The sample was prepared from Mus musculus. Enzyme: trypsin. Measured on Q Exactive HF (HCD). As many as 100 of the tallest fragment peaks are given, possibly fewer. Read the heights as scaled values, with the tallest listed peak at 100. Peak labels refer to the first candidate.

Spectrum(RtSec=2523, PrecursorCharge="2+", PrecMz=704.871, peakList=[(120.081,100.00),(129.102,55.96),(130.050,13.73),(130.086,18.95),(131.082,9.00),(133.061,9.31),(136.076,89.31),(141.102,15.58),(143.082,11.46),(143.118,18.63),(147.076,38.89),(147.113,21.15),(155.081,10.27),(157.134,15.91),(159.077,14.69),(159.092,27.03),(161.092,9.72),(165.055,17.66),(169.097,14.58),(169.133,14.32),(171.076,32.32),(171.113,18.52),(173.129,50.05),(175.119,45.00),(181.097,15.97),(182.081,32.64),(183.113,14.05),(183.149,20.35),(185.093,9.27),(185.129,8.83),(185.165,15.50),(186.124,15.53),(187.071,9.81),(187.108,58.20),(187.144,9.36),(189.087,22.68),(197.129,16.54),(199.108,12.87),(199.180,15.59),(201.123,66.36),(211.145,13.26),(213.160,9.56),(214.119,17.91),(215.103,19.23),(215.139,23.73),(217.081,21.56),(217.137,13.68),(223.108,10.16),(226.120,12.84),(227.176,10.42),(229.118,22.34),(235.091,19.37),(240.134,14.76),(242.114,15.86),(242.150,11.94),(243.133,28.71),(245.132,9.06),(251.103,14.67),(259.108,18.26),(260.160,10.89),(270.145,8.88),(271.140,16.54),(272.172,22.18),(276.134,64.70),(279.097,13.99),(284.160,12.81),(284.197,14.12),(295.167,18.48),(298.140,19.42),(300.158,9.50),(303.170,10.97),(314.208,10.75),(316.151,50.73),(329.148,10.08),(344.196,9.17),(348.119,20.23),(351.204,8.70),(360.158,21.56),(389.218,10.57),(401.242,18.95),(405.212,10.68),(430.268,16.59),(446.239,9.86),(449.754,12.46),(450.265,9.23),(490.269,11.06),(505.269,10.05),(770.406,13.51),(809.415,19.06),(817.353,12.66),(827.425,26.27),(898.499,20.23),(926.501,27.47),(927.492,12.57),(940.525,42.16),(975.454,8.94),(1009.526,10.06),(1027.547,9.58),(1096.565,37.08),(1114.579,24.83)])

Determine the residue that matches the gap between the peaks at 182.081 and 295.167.
With a residue mass of 113.084, leucine or isoleucine (L/I) matches the gap of 113.086.

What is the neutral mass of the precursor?
1407.727 Da. Working: subtract the proton mass 1.00728 from the m/z, then multiply by 2.

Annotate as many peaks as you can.
182.081 y1+ | 295.167 y2+ | 243.133 b2+ | 770.406 b6+ | 827.425 b7+ | 926.501 b8+ | 1027.547 b9+ | 1114.579 b10+ | 809.415 b7-H2O+ | 405.212 b7-H2O++ | 1009.526 b9-H2O+ | 505.269 b9-H2O++ | 1096.565 b10-H2O+ | 215.139 a2+ | 898.499 a8+ | 136.076 imm(Y)

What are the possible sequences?
ELIREEGVTSLY
Probability correct: 99%

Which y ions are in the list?
y1 and y2.

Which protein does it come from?
Mitochondrial carnitine/acylcarnitine carrier protein (Slc25a20, Q9Z2Z6), residues 255 to 266.

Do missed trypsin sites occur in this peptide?
Count: 1. Location: after R4.